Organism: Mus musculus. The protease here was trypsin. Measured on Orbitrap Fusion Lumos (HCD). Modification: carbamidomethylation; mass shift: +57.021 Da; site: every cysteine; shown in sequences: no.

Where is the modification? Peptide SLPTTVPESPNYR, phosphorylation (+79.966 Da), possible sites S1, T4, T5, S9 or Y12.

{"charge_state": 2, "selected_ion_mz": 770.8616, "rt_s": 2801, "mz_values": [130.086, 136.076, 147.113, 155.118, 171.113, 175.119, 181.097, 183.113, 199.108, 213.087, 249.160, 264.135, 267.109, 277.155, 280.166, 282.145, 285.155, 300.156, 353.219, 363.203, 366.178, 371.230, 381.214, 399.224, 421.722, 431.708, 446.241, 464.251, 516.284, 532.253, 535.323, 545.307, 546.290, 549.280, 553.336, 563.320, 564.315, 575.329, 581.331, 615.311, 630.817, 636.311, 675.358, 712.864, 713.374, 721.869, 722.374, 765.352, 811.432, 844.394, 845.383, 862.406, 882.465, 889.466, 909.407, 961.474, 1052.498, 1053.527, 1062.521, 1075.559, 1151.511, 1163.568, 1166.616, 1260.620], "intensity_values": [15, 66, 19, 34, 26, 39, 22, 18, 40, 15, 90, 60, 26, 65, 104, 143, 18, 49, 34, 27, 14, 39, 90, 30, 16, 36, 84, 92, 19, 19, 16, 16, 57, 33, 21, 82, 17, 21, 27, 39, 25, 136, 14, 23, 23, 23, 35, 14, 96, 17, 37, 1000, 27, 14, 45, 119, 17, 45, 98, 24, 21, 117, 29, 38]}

The modification is placed on S1, which gives S[+79.9663]LPTTVPESPNYR. A fit to y11 2+ at 630.817, y10 at 1163.568 and y11 at 1260.620 is obtained with S1 and not with T4. The assignment to S1 agrees with y9 at 1062.521, y10 at 1163.568 and y11 at 1260.620, while the assignment to T5 does not. A fit to y5 at 636.311, y7 at 862.406 and y8 at 961.474 is obtained with S1 and not with S9.

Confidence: 90%
Peaks accounted for: {"175.119": "y1", "549.280": "y4", "636.311": "y5", "765.352": "y6", "862.406": "y7", "431.708": "y7 2+", "961.474": "y8", "1062.521": "y9", "1163.568": "y10", "1260.620": "y11", "630.817": "y11 2+", "532.253": "y4-NH3", "844.394": "y7-H2O", "845.383": "y7-NH3", "183.113": "b2-H3PO4", "280.166": "b3-H3PO4", "381.214": "b4-H3PO4", "581.331": "b6-H3PO4", "721.869": "p-H3PO4 2+", "171.113": "int(PT-CO)", "181.097": "int(PT-H2O)", "199.108": "int(PT)", "282.145": "int(PTT-H2O)", "300.156": "int(PTT)", "399.224": "int(PTTV)", "136.076": "immonium Y", "722.374": "p-H3PO4 2+ isotope"}